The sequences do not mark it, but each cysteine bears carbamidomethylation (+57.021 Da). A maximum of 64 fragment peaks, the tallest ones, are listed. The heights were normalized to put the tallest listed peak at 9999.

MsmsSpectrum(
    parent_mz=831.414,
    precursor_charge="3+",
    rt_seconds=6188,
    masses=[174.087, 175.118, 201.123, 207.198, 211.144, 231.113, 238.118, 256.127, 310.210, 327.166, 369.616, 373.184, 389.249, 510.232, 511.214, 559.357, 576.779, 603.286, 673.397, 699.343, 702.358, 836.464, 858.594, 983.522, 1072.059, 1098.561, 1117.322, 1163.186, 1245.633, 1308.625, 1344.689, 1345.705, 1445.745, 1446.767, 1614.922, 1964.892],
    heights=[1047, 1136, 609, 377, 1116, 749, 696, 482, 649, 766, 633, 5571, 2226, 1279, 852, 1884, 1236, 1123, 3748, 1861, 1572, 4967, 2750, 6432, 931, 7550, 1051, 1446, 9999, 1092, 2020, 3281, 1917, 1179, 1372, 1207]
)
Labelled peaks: 175.118 y1 | 389.249 y3 | 559.357 y5 | 673.397 y6 | 836.464 y7 | 983.522 y8 | 1098.561 y9 | 1245.633 y10 | 1344.689 y11 | 1445.745 y12 | 510.232 b6-H2O | 511.214 b6-NH3 | 174.087 a2 | 201.123 internal TV | 238.118 internal SPA-H2O | 256.127 internal SPA | 327.166 internal PASA | 373.184 internal PFQ
Proposed peptide: NSPASAPFQFTVFDFYNAVLTR (probable)
PTMs: none
Formula: C117H166N28O33
Share of listed intensity explained: 69%
Bonds covered: 10 of 21
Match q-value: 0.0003
Precursor neutral mass: 2491.220 Da
Order not fixed by the main ion series: N1-F10, A18-V19, L20-T21

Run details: Organism of origin: Arabidopsis thaliana. Cleavage enzyme: trypsin. The mass spectrometer was Q Exactive.